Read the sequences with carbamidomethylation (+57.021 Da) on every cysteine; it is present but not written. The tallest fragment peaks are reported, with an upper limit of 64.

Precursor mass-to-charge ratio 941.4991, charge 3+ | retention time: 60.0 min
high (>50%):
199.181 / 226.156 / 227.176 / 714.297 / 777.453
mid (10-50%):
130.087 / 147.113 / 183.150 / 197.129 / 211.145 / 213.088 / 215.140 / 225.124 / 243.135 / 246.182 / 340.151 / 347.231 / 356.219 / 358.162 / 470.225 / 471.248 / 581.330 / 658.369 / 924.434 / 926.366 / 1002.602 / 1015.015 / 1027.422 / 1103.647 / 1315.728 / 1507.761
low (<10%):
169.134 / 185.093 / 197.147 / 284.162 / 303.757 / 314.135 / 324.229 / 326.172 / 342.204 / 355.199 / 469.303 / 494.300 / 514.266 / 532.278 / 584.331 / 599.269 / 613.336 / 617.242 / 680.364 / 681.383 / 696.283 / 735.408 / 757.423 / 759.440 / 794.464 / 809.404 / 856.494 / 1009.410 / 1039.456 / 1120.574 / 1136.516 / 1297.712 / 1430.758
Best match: LLELDPLPKEDEDPDTPKPVSFTVK (secure)
Modifications: none | Precursor error: +4.2 ppm | Intensity explained: 86% | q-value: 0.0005 | Observed mass: 2821.475 Da
Assigned peaks: y1 at 147.113 | y2 at 246.182 | y3 at 347.231 | y4 at 494.300 | y5 at 581.330 | y7 at 777.453 | y9 at 1002.602 | y10 at 1103.647 | y12 at 1315.728 | y12++ at 658.369 | y13 at 1430.758 | y18++ at 1015.015 | b2 at 227.176 | b3 at 356.219 | b4 at 469.303 | b5 at 584.331 | b6 at 681.383 | b7 at 794.464 | b13 at 1507.761 | y1-NH3 at 130.087 | y7-H2O at 759.440 | y12-H2O at 1297.712 | a2 at 199.181 | int PV-CO at 169.134 | int PL-CO at 183.150 | int DP-CO at 185.093 | int PV at 197.129 | int PL at 211.145 | int DP at 213.088 | int LE-CO at 215.140 | int LE-H2O at 225.124 | int PK at 226.156 | int LE at 243.135 | int PVS at 284.162 | int PDT at 314.135 | int LDP at 326.172 | int ELD-H2O at 340.151 | int PKE at 355.199 | int ELD at 358.162 | int PKED at 470.225 | int LELD at 471.248 | int PVSFT at 532.278 | int PKEDE at 599.269 | int PLPKED at 680.364 | int PKEDED at 714.297

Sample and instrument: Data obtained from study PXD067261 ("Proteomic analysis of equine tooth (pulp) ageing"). The sample material stems from Equus caballus. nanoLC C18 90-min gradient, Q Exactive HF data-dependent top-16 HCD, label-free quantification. The proteins had been digested by trypsin. MS used: Q Exactive HF.